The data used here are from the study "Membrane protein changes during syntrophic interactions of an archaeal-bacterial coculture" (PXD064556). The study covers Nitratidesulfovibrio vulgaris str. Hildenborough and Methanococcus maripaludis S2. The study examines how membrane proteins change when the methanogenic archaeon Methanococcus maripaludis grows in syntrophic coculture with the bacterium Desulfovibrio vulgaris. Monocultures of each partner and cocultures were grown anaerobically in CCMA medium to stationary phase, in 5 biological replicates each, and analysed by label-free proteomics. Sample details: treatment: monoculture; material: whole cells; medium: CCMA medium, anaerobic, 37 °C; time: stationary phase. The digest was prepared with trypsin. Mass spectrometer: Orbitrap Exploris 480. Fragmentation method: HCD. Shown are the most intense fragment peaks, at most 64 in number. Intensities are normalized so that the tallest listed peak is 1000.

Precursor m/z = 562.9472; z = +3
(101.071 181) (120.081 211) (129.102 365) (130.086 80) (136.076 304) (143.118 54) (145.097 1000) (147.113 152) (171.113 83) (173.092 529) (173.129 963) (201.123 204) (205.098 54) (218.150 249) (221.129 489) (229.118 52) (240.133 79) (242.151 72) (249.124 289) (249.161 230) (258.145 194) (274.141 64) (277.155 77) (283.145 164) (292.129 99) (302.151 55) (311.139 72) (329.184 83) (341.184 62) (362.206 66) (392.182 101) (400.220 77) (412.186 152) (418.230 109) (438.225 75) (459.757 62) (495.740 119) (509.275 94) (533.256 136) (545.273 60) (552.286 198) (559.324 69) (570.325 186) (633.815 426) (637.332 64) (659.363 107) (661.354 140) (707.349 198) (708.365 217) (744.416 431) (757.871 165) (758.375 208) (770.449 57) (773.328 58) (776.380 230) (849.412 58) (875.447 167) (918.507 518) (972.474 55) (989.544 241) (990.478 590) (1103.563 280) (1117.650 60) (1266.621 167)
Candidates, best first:
- TATFYIDVDKDAEAK	0.99
Formula: C75H115N17O27
Error: +2.9 ppm
Share of listed intensity explained: 66%
Protein: Uncharacterized protein (MMP1021, Q6LYH0)
Residues: 328-342
Assignments: 145.10 -> a2, 990.48 -> y9, 173.09 -> b2, 221.13 -> internal TF-CO, 633.82 -> y11 2+, 129.10 -> y1-H2O, 136.08 -> imm. Y, 249.12 -> internal TF, 1103.56 -> y10, 218.15 -> y2, 776.38 -> y7, 249.16 -> internal YI-CO, 120.08 -> imm. F, 758.38 -> y7-H2O, 201.12 -> y2-NH3, 707.35 -> y12 2+, 552.29 -> y10 2+, 875.45 -> y8, 1266.62 -> y11, 757.87 -> y13 2+, 283.15 -> internal FY-CO, 412.19 -> internal TFY, 147.11 -> y1, 661.35 -> y6, 533.26 -> y5, 495.74 -> y9 2+, 418.23 -> y4, 392.18 -> internal YID, 329.18 -> y3-H2O, 130.09 -> y1-NH3, 277.16 -> internal YI, 400.22 -> y4-H2O, 438.23 -> y8 2+, 311.14 -> internal FY, 274.14 -> b3, 972.47 -> y9-H2O, 229.12 -> internal ID
Further peaks fit a co-eluting peptide: SIGLAEKAPIAQFSQK/3 at m/z 563.32, with 258.15 -> b3, 362.21 -> y3, 509.28 -> y4, 637.33 -> y5, 708.37 -> y6, 918.51 -> y8, 989.54 -> y9